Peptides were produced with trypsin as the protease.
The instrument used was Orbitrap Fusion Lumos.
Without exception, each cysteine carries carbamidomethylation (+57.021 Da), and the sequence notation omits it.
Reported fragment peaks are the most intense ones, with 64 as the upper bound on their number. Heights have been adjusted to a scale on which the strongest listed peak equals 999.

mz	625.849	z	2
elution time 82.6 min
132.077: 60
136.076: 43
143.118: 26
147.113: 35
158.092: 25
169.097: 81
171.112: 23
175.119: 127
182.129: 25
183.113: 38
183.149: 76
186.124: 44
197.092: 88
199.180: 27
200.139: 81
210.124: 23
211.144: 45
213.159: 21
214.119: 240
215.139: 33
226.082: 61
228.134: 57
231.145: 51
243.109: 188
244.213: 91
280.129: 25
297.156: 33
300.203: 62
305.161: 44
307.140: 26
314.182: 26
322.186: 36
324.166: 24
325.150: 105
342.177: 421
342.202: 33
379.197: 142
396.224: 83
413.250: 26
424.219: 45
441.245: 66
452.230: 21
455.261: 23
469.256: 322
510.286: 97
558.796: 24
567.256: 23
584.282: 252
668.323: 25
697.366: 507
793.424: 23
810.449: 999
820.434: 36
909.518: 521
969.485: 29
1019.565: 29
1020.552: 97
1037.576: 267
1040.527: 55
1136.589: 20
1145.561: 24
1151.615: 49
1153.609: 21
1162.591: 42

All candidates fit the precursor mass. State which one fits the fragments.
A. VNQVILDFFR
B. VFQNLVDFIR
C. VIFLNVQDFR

A, namely VNQVILDFFR.

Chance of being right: 99%
Matched peaks: 158.09 is y1-NH3 | 175.12 is y1 | 186.12 is a2 | 197.09 is b2-NH3 | 200.14 is int QV-CO | 213.16 is int VI | 214.12 is b2 | 228.13 is int QV | 243.11 is int NQ | 305.16 is y2-NH3 | 314.18 is a3 | 322.19 is y2 | 324.17 is b3-H2O | 325.15 is b3-NH3 | 342.18 is b3 | 342.20 is int ILD | 413.25 is a4 | 424.22 is b4-NH3 | 441.25 is b4 | 452.23 is y3-NH3 | 455.26 is y7++ | 469.26 is y3 | 510.29 is y8-H2O++ | 567.26 is y4-NH3 | 584.28 is y4 | 697.37 is y5 | 793.42 is y6-NH3 | 810.45 is y6 | 909.52 is y7 | 1019.57 is y8-H2O | 1020.55 is y8-NH3 | 1037.58 is y8 | 1151.62 is y9